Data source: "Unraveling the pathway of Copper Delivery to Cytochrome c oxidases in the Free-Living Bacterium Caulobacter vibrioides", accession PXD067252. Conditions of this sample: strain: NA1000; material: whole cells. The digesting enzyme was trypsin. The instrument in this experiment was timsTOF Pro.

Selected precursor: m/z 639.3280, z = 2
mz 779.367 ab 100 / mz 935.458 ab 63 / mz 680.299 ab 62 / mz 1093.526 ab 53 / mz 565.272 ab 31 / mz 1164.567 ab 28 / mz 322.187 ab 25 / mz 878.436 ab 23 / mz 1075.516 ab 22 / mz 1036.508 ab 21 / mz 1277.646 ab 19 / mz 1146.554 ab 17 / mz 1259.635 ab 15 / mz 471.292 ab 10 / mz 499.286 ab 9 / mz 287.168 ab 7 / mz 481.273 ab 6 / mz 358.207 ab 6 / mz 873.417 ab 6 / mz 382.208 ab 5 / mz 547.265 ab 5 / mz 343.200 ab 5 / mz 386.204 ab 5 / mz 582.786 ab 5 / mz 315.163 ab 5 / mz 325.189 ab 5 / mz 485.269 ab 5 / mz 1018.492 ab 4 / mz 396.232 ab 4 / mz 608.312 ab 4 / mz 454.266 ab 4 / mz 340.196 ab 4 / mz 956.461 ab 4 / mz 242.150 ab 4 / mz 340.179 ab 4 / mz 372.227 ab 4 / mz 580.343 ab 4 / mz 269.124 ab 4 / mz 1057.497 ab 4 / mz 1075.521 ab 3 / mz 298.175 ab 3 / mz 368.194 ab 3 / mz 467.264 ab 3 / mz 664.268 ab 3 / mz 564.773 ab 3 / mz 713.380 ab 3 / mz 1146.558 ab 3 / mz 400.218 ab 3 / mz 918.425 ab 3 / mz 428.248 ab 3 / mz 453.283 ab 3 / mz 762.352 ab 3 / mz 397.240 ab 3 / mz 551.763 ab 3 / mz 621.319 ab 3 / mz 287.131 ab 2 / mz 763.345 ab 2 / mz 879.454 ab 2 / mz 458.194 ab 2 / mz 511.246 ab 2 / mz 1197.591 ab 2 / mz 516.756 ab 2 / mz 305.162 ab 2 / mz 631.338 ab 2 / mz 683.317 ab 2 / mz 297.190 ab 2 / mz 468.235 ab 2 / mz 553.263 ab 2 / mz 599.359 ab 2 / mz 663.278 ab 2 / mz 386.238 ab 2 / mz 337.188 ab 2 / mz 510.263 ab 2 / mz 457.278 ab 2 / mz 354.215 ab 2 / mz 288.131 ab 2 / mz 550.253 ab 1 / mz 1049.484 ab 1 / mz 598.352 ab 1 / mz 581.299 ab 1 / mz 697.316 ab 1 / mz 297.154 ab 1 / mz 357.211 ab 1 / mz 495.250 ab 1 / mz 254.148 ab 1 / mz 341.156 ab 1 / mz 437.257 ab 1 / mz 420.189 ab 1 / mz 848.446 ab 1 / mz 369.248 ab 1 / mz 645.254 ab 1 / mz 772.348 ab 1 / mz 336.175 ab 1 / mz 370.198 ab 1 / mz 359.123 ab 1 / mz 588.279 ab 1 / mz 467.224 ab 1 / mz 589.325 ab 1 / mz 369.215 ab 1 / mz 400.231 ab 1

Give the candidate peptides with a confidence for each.
IAGTGVVDQDFR
Reliability: near certain

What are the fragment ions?
y(2) = 322.187, y(4) = 565.272, y(5) = 680.299, y(6) = 779.367, y(7) = 878.436, y(8) = 935.458, y(8)(2+) = 468.235, y(9) = 1036.508, y(10) = 1093.526, y(10)(2+) = 547.265, y(11) = 1164.567, y(11)(2+) = 582.786, b(3) = 242.150, b(4) = 343.200, b(5) = 400.218, b(6) = 499.286, b(7) = 598.352, b(8) = 713.380, b(10) = 956.461, y(2)-NH3 = 305.162, y(3)-NH3 = 420.189, y(5)-NH3 = 663.278, y(8)-NH3 = 918.425, y(9)-H2O = 1018.492, y(10)-H2O = 1075.516, y(11)-H2O = 1146.554, b(4)-H2O = 325.189, b(5)-H2O = 382.208, b(6)-H2O = 481.273, b(7)-H2O = 580.343, a(5) = 372.227, a(6) = 471.292, prec = 1277.646, GTGV internal = 315.163, TGVV internal = 357.211